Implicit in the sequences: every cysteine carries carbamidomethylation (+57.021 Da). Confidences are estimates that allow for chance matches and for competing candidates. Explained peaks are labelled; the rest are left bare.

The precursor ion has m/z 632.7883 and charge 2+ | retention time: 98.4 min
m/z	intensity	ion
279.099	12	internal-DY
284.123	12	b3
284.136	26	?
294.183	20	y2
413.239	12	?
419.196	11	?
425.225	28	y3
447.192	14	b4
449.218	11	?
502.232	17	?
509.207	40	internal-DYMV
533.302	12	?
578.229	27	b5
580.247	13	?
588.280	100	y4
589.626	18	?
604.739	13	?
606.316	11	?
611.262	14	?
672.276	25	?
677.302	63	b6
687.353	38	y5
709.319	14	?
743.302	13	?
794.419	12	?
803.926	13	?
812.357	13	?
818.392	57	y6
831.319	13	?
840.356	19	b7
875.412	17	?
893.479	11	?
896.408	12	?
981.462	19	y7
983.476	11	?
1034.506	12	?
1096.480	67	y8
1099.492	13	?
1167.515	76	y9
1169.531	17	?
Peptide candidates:
  PADYMVYMFK - confident, 99%
Modifications: none
Chemical formula: C60H85N11O15S2
Calculated monoisotopic mass: 1263.5668 Da
Precursor mass error: -3.8 ppm
Intensity explained: 63%
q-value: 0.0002
Order not shown by the fragments: F9-K10

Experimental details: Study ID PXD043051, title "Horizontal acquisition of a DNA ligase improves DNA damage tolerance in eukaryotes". Sample from Adineta vaga. The sample: material: whole animal soluble protein extract. Protein cleavage by trypsin. Tandem mass spectra were obtained on timsTOF Pro.